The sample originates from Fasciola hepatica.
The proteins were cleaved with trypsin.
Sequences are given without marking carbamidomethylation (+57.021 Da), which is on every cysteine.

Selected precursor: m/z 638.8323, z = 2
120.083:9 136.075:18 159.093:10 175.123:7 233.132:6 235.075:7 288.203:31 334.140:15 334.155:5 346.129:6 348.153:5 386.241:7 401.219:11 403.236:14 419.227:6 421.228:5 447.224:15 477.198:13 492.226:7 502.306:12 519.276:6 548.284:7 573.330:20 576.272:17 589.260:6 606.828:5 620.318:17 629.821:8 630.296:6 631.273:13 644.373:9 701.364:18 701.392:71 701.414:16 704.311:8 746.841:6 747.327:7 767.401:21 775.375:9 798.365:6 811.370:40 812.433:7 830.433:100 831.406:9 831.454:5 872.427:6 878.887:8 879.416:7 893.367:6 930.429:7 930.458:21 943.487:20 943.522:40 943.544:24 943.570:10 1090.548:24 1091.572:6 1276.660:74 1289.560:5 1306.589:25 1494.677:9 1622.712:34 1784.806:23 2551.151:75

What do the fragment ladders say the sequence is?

A neutral mass of 1275.650 Da follows from the precursor at m/z 638.8323 with charge 2+.

y ions: C-terminus first, starting mass water plus a proton (19.018):
y2 288.203: +269.185 = a gap that may be L/I + R (this step gives no order)
y3 403.236: +115.033 = D
y4 502.306: +99.070 = V
y5 573.330: +71.024 = A
y6 644.373: +71.043 = A
y7 701.392: +57.019 = G
y8 830.433: +129.041 = E
y9 943.522: +113.089 = L/I
y10 1090.548: +147.026 = M(+15.99)
How far from the last y ion to MH+? 186.11 = a gap that may be S + V (this step gives no order)

Beginning at a proton (1.007), read the b ions from the N-terminus:
b(n) 334.140: +333.133 = a gap that may be F + W, or M(+15.99) + W (this step gives no order)
b(n) 447.224: +113.084 = L/I
b(n) 576.272: +129.048 = E
b(n) 775.375: +199.103 = a gap that may be A + Q (this step gives no order)

Putting the steps together: [186.11 Da]M(ox)LEGAAVD[269.185 Da]. This is not a full sequence. L is written for L/I.

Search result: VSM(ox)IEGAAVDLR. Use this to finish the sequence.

186.11 Da is VS, whose residues add up to 186.100.
269.185 Da is LR, whose residues add up to 269.185.
Whole peptide: calculated 1275.649 Da, measured 1275.650.

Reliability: 0.99
Peak assignments: 830.433 [y8], 1276.660 [prec], 701.392 [y7], 943.522 [y9], 288.203 [y2], 1090.548 [y10], 573.330 [y5], 576.272 [b5], 334.140 [b3], 447.224 [b4], 403.236 [y3], 477.198 [internal SM(ox)IE], 502.306 [y4], 644.373 [y6], 775.375 [b8], 629.821 [prec-H2O^2], 812.433 [y8-H2O]